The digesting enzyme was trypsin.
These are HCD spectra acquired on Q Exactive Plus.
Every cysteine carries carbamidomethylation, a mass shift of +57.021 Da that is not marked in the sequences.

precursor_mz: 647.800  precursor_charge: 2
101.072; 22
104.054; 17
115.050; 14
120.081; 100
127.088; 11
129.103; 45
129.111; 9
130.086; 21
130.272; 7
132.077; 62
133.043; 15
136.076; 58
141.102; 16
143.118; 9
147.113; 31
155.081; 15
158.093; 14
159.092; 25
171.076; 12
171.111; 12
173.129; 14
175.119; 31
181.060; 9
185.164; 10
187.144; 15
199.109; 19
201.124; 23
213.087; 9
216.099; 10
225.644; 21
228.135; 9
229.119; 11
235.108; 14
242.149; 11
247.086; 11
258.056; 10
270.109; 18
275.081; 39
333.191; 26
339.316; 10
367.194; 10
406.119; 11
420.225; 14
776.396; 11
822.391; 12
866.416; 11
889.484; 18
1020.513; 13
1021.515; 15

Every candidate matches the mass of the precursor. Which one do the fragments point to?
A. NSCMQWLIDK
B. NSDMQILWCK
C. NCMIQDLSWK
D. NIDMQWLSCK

C. Matched ions (b and y): 1 for A, 1 for B, 8 for C and 2 for D.

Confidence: confident
Explained peaks: y1 (147.11) | y2 (333.19) | y3 (420.23) | y6 (776.40) | y7 (889.48) | y8 (1020.51) | b2 (275.08) | b3 (406.12) | y1-H2O (129.10) | y1-NH3 (130.09) | b2-NH3 (258.06) | a2 (247.09) | Q immonium (101.07) | M immonium (104.05) | C(cam) immonium (133.04) | W immonium (159.09) | y8 isotope (1021.52)